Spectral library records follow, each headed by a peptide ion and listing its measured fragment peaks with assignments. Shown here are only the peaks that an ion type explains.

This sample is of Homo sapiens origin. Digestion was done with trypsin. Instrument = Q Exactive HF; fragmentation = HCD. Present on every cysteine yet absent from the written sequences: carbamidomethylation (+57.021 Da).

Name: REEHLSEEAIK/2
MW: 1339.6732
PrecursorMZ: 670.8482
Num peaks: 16
129.102 100 y(1)-18
130.087 17 y(1)-17
147.113 33 y(1)
260.196 12 y(2)
331.234 8 y(3)
505.731 47 b(8)(2+)
532.244 10 b(9)-18(2+)
541.250 82 b(9)(2+)
662.330 19 precursor-17(2+)
665.339 11 b(5)
881.412 10 b(7)
1010.458 15 b(8)
1053.493 7 a(9)
1081.486 29 b(9)
1166.580 11 y(10)-18
1194.581 19 b(10)
How sure: near certain, 99%

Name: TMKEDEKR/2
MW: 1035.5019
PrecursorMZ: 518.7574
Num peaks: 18
74.061 12 a(1)
84.081 42 K-17 immonium
175.119 45 y(1)
205.101 77 a(2)
233.096 17 b(2)
240.134 9 KE-18 internal
258.145 22 KE internal
260.144 8 MK internal
303.214 36 y(2)
394.201 18 y(6)-17(2+)
402.714 87 y(6)(2+)
432.258 18 y(3)
468.236 39 y(7)(2+)
509.755 19 precursor-18(2+)
547.284 32 y(4)
658.311 7 y(5)-18
676.326 78 y(5)
804.421 100 y(6)
How sure: near certain, 99%

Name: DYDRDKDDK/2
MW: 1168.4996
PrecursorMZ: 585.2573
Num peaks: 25
84.081 52 K-17 immonium
101.108 8 K immonium
129.102 74 y(1)-18
130.086 27 y(1)-17
147.113 51 y(1)
244.130 6 y(2)-18
245.113 7 y(2)-17
251.103 27 a(2)
262.140 100 y(2)
279.097 6 b(2)
377.168 14 y(3)
388.698 11 y(6)(2+)
454.692 10 b(7)(2+)
505.264 12 y(4)
512.205 26 b(8)(2+)
515.258 7 DRDK internal
518.739 18 y(8)-18(2+)
527.744 37 y(8)(2+)
550.224 8 b(4)
576.251 74 precursor-18(2+)
665.253 25 b(5)
793.349 26 b(6)
890.357 6 b(7)-18
908.374 97 b(7)
1023.402 48 b(8)
How sure: near certain, 99%

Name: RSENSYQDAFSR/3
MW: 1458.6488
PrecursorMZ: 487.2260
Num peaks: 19
101.072 17 Q immonium
102.055 8 E immonium
120.081 37 F immonium
136.076 100 Y immonium
158.092 8 y(1)-17
175.120 40 y(1)
191.117 8 AF-28 internal
219.113 16 AF internal
409.219 14 y(3)
480.259 22 y(4)
546.266 16 a(5)
556.248 22 b(5)-18
574.257 50 b(5)
595.283 35 y(5)
705.340 12 y(6)-18
706.317 20 y(6)-17
709.325 12 a(6)
723.344 35 y(6)
737.327 15 b(6)
How sure: near certain, 99%